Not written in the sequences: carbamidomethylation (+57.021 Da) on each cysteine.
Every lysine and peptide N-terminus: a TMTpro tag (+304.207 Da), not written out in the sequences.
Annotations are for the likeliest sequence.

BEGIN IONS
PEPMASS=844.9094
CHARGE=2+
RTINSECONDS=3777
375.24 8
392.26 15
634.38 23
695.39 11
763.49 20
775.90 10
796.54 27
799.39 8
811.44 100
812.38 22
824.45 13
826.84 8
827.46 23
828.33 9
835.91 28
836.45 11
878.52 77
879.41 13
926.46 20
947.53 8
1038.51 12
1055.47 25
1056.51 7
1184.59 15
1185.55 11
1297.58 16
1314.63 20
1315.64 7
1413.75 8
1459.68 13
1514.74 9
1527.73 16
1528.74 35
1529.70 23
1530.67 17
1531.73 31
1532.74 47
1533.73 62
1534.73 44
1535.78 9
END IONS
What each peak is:
y3 375.24
b1 392.26
b3 634.38
b4 763.49
y6 811.44
y6 isotope 812.38
parent-H2O++ 835.91
b5 878.52
b5 isotope 879.41
y7 926.46
b6 1038.51
y8 1055.47
y8 isotope 1056.51
y9 1184.59
y10 1297.58
b8 1314.63
b8 isotope 1315.64
b9 1413.75
b10 1514.74
Candidates, best first:
* SLEEDCFEVTR - firm
Molecular formula: C65[13C]7H114N16[15N]2O26S
Monoisotopic mass: 1687.8048 Da
Precursor error: -0.3 ppm
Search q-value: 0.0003
Protein's organism: Homo sapiens
Measured neutral mass: 1687.804 Da

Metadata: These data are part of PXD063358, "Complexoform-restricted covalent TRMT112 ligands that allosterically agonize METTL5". The sample analysed here came from Homo sapiens. The sample: strain: Ramos; material: cells; extract: streptavidin enrichment of probe-labelled proteins (protein-directed ABPP); method: TMT multiplex, MS3, Orbitrap; multiplexed conditions: DMSO or competitors FWG-1A, FWG-1B, FWG-2A, FWG-2B (50 µM, 3 h) followed by alkyne probes FWG-3A, FWG-3B, FWG-4A, FWG-4B (10 µM, 1 h); fraction: 03. The proteins were cleaved with trypsin. Fragmentation | CID. Fragment tolerance: 0.5 m/z.